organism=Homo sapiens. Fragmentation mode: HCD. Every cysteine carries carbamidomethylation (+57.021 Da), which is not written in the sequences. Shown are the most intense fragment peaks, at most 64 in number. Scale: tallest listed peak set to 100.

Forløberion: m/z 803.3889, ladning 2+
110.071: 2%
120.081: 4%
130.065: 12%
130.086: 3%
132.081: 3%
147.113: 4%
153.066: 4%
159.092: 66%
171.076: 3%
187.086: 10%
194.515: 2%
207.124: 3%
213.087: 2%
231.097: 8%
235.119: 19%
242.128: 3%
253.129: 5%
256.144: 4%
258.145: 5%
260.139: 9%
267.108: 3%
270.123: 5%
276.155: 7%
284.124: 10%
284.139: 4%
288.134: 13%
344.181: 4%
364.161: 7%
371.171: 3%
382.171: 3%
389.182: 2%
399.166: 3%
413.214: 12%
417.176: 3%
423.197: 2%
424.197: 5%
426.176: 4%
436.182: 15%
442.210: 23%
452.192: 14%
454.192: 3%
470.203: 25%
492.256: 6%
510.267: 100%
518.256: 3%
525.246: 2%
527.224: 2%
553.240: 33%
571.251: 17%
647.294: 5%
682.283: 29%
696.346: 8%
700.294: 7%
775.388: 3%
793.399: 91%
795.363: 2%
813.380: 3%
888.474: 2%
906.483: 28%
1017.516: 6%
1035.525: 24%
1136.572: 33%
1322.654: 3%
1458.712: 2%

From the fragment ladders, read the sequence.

The precursor at m/z 803.3889 with charge 2+ has a neutral mass of 1604.763 Da.

Take water plus a proton (19.018) as the start and read the y series from the C-terminus:
y1 147.113: +128.095 = K
y2 276.155: +129.042 = E
y3 413.214: +137.059 = H
y4 510.267: +97.053 = P
y5 696.346: +186.079 = W
y6 793.399: +97.053 = P
y7 906.483: +113.084 = L/I
y8 1035.525: +129.042 = E
y9 1136.572: +101.047 = T
y10 1322.654: +186.082 = W
From the end of the y ladder to the whole peptide (MH+): 283.12 = possibly P + W

The b ions, taken from the N-terminus, build up from a proton (1.007):
b? 284.124: +283.117 = possibly P + W
b? 470.203: +186.079 = W
b? 571.251: +101.048 = T
b? 700.294: +129.043 = E
b? 813.380: +113.086 = L/I

These singly charged ions give only part of the sequence: [283.117 Da]WTELPWPHEK. L stands for leucine or isoleucine, which have the same mass.

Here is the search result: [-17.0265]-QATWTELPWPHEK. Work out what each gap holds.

- [-17.0265]-QAT: calculated 283.117, observed 283.117
The peptide's calculated mass is 1604.762 Da.

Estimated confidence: 99%
Fragment assignments: 110.07 is imm H; 130.09 is y1-17; 147.11 is y1; 159.09 is imm W; 207.12 is internal PH-28; 213.09 is internal TE-18; 231.10 is internal TE; 235.12 is internal PH; 256.14 is internal PW-28; 258.15 is y2-18; 260.14 is internal TW-28; 267.11 is internal HE; 270.12 is internal TW-18; 276.16 is y2; 284.12 is b3; 284.14 is internal PW; 288.13 is internal TW; 344.18 is internal TEL; 364.16 is internal PHE; 371.17 is internal TWT-18; 389.18 is internal TWT; 399.17 is internal WTE-18; 413.21 is y3; 417.18 is internal WTE; 442.21 is a4; 452.19 is b4-18; 470.20 is b4; 492.26 is y4-18; 510.27 is y4; 553.24 is b5-18; 571.25 is b5; 647.29 is internal PWPHE; 682.28 is b6-18; 696.35 is y5; 700.29 is b6; 775.39 is y6-18; 793.40 is y6; 795.36 is b7-18; 813.38 is b7; 888.47 is y7-18; 906.48 is y7; 1017.52 is y8-18; 1035.53 is y8; 1136.57 is y9; 1322.65 is y10